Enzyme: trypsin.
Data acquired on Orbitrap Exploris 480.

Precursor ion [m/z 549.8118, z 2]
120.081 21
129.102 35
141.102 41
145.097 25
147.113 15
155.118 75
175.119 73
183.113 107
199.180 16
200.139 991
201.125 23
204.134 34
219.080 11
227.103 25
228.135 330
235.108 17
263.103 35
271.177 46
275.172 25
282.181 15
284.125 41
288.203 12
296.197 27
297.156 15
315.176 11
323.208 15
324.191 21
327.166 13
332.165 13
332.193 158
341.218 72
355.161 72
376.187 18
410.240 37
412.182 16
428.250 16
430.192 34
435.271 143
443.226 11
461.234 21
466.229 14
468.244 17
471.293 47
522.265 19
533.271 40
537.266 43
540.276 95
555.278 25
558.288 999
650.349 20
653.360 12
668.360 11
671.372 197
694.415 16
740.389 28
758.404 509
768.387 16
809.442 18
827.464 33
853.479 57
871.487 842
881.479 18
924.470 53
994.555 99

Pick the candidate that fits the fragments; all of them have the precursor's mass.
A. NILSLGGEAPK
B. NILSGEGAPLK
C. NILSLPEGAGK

Option C, NILSLPEGAGK.

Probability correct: 0.99
Ion assignments: 129.102: y1-H2O; 147.113: y1; 183.113: internal LS-H2O; 200.139: a2; 201.125: internal LS; 204.134: y2; 227.103: internal PE; 228.135: b2; 275.172: y3; 284.125: internal PEG; 323.208: b3-H2O; 324.191: b3-NH3; 332.193: y4; 341.218: b3; 355.161: internal PEGA; 410.240: b4-H2O; 412.182: internal PEGAG; 428.250: b4; 443.226: y5-H2O; 461.234: y5; 540.276: y6-H2O; 558.288: y6; 653.360: y7-H2O; 671.372: y7; 740.389: y8-H2O; 758.404: y8; 853.479: y9-H2O; 871.487: y9